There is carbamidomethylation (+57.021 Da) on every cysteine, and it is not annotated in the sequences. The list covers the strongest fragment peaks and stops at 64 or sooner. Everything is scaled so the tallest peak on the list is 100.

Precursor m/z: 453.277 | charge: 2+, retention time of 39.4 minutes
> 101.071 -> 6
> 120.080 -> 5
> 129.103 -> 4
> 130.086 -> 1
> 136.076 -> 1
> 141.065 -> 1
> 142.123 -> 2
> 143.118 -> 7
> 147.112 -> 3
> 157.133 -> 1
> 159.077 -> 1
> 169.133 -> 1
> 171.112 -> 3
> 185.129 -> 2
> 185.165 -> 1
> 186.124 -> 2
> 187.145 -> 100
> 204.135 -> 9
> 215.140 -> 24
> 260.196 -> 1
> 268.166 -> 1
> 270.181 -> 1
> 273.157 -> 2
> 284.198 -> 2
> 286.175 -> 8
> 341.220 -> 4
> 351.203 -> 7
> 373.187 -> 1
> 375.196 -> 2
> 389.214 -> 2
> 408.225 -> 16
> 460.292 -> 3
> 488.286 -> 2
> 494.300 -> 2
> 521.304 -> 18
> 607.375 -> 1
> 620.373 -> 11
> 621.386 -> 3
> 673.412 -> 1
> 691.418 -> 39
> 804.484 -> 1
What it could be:
- TLAVLGFGK (99%)
Monoisotopic mass: 904.5382 Da
Matched intensity: 89%
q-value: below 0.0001
Measured neutral mass: 904.539 Da
Residues whose order the peaks leave open: none
Assignments:
imm(F)	120.080
y1-18	129.103
y1-17	130.086
internal AV-28	143.118
y1	147.112
internal LA-28	157.133
internal AV	171.112
internal LA	185.129
y2-18	186.124
a2	187.145
y2	204.135
b2	215.140
b3-18	268.166
internal VLG	270.181
internal LAV	284.198
b3	286.175
internal AVLG	341.220
y3	351.203
y4	408.225
y5	521.304
y6	620.373
y7	691.418
y8	804.484

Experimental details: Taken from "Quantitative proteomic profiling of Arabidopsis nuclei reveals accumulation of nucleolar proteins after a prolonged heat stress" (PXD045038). Source species: Arabidopsis thaliana. Recorded for this sample: strain: Col-0; material: seedling nuclei; time: 15-day-old seedlings; medium: MS medium with 1% sucrose; extract: nuclear protein extract. Digested with trypsin. Which instrument? Q Exactive Plus.